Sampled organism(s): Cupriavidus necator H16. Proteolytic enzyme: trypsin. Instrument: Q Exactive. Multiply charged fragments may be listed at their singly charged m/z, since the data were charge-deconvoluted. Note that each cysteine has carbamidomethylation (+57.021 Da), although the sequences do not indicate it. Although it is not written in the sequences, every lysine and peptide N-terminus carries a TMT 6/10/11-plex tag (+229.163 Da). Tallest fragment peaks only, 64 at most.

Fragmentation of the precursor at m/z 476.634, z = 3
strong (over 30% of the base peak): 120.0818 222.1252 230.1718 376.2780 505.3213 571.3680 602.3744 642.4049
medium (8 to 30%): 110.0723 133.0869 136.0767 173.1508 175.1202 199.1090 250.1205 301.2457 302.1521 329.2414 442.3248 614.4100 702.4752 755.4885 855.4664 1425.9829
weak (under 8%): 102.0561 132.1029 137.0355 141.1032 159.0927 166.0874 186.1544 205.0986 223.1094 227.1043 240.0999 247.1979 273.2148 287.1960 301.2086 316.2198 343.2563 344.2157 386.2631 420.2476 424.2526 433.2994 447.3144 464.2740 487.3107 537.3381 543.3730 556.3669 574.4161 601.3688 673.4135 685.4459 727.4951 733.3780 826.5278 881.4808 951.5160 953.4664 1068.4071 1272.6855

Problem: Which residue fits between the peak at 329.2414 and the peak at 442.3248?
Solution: With a residue mass of 113.0841, leucine or isoleucine (L/I) matches the gap of 113.0834.

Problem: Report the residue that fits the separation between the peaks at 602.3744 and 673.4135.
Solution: For a gap of 71.0391, the match is alanine (A), with residue mass 71.0371.

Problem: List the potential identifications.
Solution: VLEAIAPEK, almost certain

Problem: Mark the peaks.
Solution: 102.0561 imm E; 199.1090 int(PE-CO); 227.1043 int(PE); 230.1718 cleaved tag; 301.2457 a1; 329.2414 b1; 376.2780 y1; 442.3248 b2; 487.3107 y2-H2O; 505.3213 y2; 543.3730 a3; 571.3680 b3; 602.3744 y3; 614.4100 a4; 642.4049 b4; 673.4135 y4; 727.4951 a5; 755.4885 b5; 826.5278 b6

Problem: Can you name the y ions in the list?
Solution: y1, y2, y3 and y4.